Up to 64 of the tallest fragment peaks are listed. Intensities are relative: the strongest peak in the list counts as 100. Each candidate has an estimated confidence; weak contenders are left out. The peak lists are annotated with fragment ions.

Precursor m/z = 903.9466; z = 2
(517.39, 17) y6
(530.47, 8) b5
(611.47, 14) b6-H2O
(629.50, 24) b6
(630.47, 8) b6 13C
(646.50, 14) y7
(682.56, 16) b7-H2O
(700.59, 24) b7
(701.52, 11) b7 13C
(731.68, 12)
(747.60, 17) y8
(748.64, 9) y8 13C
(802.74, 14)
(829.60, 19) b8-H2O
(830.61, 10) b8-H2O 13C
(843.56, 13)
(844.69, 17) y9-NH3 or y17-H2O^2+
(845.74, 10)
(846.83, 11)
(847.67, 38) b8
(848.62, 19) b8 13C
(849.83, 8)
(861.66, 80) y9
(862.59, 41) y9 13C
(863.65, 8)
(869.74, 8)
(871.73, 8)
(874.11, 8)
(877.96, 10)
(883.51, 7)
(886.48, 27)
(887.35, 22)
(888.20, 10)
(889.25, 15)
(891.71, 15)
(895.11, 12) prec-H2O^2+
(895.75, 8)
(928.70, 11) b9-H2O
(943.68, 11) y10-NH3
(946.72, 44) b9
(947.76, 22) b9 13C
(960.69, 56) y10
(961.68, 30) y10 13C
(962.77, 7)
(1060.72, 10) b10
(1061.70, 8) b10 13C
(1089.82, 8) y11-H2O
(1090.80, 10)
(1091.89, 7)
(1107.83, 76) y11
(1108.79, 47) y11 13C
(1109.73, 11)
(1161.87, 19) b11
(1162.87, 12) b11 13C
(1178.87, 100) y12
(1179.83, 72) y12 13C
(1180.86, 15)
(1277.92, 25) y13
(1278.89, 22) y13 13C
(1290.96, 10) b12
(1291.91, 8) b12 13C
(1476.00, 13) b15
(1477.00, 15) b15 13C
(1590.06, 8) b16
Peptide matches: {"TAEDLVAFVNTEGGANAK": 0.99}
Mods: none
Calculated monoisotopic mass: 1805.8796 Da
Precursor mass error: -0.5 ppm
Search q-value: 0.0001
Measured neutral mass: 1805.879 Da
Order taken from the database: T1-L5, G13-A15, A17-K18

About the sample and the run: The sample analysed here came from Selaginella moellendorffii. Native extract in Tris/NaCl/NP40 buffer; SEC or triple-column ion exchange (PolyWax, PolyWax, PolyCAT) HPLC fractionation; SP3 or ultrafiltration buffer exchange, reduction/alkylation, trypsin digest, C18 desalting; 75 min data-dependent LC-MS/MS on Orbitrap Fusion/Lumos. Conditions of this sample: run type: fraction series; material: green tissue; extract: native protein extract, size exclusion chromatography; fraction: SEC fraction 26. Protein digestion was performed with trypsin. MS instrument: Orbitrap Fusion Lumos. Low-resolution MS/MS; allow 0.5 m/z on fragment masses.